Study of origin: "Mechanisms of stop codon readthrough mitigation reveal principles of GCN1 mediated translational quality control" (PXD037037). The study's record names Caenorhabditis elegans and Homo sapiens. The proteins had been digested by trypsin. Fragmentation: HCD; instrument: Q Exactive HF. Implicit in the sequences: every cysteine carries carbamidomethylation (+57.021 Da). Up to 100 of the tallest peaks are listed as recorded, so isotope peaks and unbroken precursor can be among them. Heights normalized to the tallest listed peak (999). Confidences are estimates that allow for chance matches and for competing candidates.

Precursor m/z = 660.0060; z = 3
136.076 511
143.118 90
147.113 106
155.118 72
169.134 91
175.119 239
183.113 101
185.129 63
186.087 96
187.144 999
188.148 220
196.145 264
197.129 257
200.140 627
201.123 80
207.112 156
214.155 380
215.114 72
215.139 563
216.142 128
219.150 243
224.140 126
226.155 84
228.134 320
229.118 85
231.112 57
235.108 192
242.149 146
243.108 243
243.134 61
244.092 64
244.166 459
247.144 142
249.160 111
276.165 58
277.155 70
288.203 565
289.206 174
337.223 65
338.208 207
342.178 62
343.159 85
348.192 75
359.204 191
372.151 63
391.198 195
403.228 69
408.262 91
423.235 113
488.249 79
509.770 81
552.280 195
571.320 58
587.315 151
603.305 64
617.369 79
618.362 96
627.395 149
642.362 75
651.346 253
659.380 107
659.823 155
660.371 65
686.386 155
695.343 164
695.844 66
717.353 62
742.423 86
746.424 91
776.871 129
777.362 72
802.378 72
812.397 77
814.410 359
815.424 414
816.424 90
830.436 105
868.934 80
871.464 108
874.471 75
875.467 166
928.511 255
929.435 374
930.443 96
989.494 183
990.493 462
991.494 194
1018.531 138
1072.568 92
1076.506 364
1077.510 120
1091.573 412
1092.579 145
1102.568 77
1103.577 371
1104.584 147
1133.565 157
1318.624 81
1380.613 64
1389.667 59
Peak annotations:
* 147.113 = y1
* 244.166 = y2
* 627.395 = y5
* 742.423 = y6
* 871.464 = y7
* 1018.531 = y8
* 509.770 = y8(2+)
* 1133.565 = y9
* 1318.624 = y11
* 1389.667 = y12
* 695.343 = y12(2+)
* 776.871 = y13(2+)
* 812.397 = y14(2+)
* 868.934 = y15(2+)
* 242.149 = b2
* 226.155 = y2-H2O
* 224.140 = b2-H2O
* 337.223 = b3-H2O
* 338.208 = b3-NH3
* 408.262 = b4-H2O
* 571.320 = b5-H2O
* 642.362 = b6-H2O
* 802.378 = b14-H2O(2+)
* 214.155 = a2
* 348.192 = LAY internal
* 372.151 = AGQD internal
* 136.076 = immonium Y
* 695.844 = y12(2+) M+1
Peptide: QILAYAGQDFEDNRIPK (99%)
PTMs: none
Elemental formula: C88H136N24O28
Explained intensity: 22%
Cleavages seen: 12 of 16
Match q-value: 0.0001
Source protein: Probable glutathione S-transferase 7 (gst-7, P91253)
Position in protein: 20-36
Precursor neutral mass: 1976.996 Da
Stretches of unproven order: Q1-I2, G7-Q8, N13-I15
Likely co-fragmented peptide: GGQFDYVEFTR/2 at m/z 659.81, with y1 175.119, b3 243.108, y2 276.165, y3 423.235, y4 552.280, y5 651.346, y6 814.410, y7 929.435, y8 1076.506